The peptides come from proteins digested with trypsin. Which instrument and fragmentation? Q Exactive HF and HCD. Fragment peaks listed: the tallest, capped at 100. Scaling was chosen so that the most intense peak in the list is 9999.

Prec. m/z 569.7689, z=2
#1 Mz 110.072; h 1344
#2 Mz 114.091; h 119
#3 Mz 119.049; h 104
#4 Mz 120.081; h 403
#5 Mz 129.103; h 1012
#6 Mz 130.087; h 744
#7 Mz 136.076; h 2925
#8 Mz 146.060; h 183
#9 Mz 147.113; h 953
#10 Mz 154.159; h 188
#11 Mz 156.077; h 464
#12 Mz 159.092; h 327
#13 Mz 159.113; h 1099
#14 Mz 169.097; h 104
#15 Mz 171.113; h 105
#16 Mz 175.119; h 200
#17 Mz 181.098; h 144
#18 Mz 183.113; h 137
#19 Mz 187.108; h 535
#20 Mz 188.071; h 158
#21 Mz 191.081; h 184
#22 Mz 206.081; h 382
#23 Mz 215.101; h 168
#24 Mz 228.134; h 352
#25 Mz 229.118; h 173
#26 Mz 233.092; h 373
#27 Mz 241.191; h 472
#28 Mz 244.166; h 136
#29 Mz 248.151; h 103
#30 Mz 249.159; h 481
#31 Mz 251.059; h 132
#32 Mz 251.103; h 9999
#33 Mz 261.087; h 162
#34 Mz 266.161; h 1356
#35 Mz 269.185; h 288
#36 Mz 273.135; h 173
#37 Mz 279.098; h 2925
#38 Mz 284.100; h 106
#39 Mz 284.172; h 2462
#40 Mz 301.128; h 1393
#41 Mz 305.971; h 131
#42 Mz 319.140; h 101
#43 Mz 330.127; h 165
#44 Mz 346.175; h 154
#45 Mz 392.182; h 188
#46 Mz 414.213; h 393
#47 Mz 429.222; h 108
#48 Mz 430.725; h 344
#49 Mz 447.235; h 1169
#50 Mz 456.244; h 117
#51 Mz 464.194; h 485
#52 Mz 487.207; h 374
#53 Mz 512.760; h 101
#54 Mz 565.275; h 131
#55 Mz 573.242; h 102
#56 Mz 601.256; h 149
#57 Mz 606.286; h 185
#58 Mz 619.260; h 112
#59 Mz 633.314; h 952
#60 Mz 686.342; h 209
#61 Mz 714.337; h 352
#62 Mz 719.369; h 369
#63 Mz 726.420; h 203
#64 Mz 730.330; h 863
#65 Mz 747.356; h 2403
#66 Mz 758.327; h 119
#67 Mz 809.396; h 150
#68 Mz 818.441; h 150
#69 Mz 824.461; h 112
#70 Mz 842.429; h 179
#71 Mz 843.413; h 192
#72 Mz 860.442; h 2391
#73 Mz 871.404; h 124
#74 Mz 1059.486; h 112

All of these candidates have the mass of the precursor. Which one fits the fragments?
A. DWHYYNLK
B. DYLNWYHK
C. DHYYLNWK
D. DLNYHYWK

DYLNWYHK, choice B. In terms of matched b and y ions, the counts are 1 for A, 9 for B, 2 for C and 3 for D.

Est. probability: 0.99
Fragment assignments: immonium H at 110.072; y1-18 at 129.103; y1-17 at 130.087; immonium Y at 136.076; y1 at 147.113; immonium W at 159.092; LN internal at 228.134; a2 at 251.103; b2-18 at 261.087; y2-18 at 266.161; NW-28 internal at 273.135; b2 at 279.098; y2 at 284.172; NW internal at 301.128; b3 at 392.182; LNW internal at 414.213; y3-18 at 429.222; y6^2 at 430.725; y3 at 447.235; NWY internal at 464.194; WYH internal at 487.207; NWYH internal at 601.256; y4 at 633.314; y5-17 at 730.330; y5 at 747.356; y6-17 at 843.413; y6 at 860.442